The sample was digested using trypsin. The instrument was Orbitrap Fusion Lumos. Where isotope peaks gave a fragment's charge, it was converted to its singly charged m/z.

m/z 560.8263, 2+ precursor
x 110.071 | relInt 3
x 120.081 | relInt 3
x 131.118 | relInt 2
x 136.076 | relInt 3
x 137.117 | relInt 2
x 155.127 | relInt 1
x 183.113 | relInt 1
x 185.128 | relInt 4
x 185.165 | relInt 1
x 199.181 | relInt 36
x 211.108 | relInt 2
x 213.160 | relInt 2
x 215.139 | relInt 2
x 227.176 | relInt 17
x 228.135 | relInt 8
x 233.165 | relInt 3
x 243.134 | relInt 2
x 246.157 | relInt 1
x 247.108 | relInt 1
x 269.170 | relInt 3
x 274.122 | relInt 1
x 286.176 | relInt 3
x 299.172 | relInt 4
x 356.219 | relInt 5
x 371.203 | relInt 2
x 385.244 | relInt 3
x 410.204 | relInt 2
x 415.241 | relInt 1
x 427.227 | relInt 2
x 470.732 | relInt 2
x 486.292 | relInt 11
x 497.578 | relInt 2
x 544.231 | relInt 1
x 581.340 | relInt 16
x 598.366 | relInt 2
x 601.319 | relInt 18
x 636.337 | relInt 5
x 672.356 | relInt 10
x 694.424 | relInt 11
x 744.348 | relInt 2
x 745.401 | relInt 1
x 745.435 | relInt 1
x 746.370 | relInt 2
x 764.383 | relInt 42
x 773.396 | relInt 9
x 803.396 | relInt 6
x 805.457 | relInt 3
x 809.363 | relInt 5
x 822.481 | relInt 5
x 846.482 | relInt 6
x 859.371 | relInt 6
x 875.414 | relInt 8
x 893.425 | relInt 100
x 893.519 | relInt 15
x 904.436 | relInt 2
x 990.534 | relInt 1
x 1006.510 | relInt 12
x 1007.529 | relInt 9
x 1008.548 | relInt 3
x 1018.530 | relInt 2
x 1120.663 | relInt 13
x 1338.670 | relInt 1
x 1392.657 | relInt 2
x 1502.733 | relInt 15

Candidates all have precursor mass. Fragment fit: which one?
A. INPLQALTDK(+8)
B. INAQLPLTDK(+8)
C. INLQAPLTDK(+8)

Answer: B
Matches (b and y ions) = 4 for A, 9 for B and 5 for C.

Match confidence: 99%
Explained peaks:
  155.13 y1 +K(+8)
  371.20 y3 +TD
  581.34 y5 +PL
  694.42 y6 +L
  822.48 y7 +Q
  893.52 y8 +A
  228.14 b2 +IN
  299.17 b3 +A
  427.23 b4 +Q
  137.12 y1-H2O
  805.46 y7-NH3
  990.53 y9-NH3
  211.11 b2-NH3
  410.20 b4-NH3